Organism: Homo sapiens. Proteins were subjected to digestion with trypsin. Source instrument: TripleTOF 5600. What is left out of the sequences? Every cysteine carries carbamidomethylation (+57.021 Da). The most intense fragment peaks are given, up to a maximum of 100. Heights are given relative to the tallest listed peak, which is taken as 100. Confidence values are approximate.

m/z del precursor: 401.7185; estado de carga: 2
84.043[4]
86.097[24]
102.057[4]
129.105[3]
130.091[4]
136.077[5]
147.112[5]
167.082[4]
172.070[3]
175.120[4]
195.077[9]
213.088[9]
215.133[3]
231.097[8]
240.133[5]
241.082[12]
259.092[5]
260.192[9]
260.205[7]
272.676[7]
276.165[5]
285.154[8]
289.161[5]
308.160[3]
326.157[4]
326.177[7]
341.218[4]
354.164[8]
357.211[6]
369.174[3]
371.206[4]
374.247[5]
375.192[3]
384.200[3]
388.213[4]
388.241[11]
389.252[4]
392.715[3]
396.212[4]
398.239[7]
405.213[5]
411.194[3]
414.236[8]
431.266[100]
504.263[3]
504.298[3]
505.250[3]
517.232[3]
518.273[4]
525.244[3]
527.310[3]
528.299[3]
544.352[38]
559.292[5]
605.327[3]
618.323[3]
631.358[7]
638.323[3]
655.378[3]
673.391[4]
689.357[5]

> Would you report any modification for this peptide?
Modifications to report: none.

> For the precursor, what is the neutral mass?
It comes to 801.422 Da, via (m/z − 1.00728) × 2.

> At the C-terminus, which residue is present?
Lysine, i.e. K.

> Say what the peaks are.
y4 (431.27), y5 (544.35), immonium L/I (86.10), b2-H2O (241.08), y2 (260.19), a2 (231.10), y4-NH3 (414.24), b3-H2O (354.16), y5 2+ (272.68), internal IGNL (398.24), y3-NH3 (357.21), b2 (259.09), y1 (147.11), y3 (374.25), immonium E-H2O (84.04), y6 (673.39), b4-H2O (411.19), b6-H2O (638.32), y5-NH3 (527.31), precursor-H2O 2+ (392.72), y6-H2O (655.38)

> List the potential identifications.
* EEIGNLK	99%

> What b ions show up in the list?
b2.

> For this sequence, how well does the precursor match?
The deviation from the calculated m/z of 401.7189 is -1.0 ppm.